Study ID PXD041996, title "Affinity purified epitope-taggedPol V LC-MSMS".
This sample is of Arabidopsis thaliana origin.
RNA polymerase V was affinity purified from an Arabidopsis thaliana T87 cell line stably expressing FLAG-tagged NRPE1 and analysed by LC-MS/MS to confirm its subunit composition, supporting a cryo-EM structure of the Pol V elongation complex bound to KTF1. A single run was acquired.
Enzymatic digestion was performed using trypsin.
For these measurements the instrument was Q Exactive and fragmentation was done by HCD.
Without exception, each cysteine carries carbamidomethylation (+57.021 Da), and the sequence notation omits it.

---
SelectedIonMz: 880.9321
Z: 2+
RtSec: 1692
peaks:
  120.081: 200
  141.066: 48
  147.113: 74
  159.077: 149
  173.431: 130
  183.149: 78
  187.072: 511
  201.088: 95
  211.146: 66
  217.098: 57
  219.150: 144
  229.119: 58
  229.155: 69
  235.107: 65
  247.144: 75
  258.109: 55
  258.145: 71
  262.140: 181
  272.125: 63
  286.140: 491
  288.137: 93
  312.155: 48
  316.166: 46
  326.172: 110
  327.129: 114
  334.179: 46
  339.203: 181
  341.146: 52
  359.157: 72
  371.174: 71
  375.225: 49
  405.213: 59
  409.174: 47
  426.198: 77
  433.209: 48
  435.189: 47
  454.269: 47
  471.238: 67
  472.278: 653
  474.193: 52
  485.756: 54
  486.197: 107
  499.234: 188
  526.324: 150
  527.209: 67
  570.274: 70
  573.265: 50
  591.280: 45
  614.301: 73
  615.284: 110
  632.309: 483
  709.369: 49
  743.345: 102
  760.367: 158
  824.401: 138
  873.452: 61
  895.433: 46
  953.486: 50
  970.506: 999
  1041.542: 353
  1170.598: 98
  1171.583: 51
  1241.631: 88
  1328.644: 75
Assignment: GEVFSAEAPLQCPLDK, firm, 99%
PTMs: only the fixed ones
Error: +2.6 ppm
Share of listed intensity explained: 81%
Cleavages seen: 14 of 15
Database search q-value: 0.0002
Precursor neutral mass: 1759.850 Da
Order taken from the database: G1-E2
Fragment matches:
y1: 147.113
y2: 262.140
y3: 375.225
y4: 472.278
y5: 632.309
y6: 760.367
y7: 873.452
y8: 970.506
y8++: 485.756
y9: 1041.542
y11: 1241.631
y12: 1328.644
b2: 187.072
b3: 286.140
b4: 433.209
b6: 591.280
y4-H2O: 454.269
y5-H2O: 614.301
y5-NH3: 615.284
y6-NH3: 743.345
y8-NH3: 953.486
b6-H2O: 573.265
a2: 159.077
a3: 258.145
a4: 405.213
PL-CO internal: 183.149
AE internal: 201.088
PL internal: 211.146
FS-H2O internal: 217.098
VF-CO internal: 219.150
EV internal: 229.119
FS internal: 235.107
VF internal: 247.144
AEA internal: 272.125
VFS-H2O internal: 316.166
PLD internal: 326.172
VFS internal: 334.179
PLQ internal: 339.203
SAEA internal: 359.157
CPL internal: 371.174
FSAE internal: 435.189
PLQC internal: 499.234
PLQCPL internal: 709.369
imm F: 120.081